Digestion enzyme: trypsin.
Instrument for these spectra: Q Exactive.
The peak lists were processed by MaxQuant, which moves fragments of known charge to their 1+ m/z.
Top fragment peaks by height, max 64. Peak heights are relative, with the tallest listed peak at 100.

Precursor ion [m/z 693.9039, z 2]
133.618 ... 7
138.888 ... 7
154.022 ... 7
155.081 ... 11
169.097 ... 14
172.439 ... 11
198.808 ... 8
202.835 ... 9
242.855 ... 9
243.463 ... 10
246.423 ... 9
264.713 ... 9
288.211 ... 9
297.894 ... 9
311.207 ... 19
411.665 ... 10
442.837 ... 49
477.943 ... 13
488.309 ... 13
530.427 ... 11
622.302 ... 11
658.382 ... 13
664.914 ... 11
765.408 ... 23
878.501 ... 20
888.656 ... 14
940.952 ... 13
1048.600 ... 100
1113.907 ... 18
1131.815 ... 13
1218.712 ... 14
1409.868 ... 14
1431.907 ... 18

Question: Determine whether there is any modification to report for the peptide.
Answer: No, none.

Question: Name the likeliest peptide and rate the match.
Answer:
1. APGIGLLYNELVK	0.99

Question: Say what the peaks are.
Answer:
ion	m/z
y(9)	1048.600
y(6)	765.408
y(7)	878.501
b(2)	169.097
y(11)	1218.712
y(12)++	658.382
y(4)	488.309

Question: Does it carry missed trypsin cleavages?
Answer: No missed cleavages.

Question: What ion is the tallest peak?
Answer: Assignment for m/z 1048.600: y(9), i.e. the last 9 residues (GLLYNELVK), charge 1+.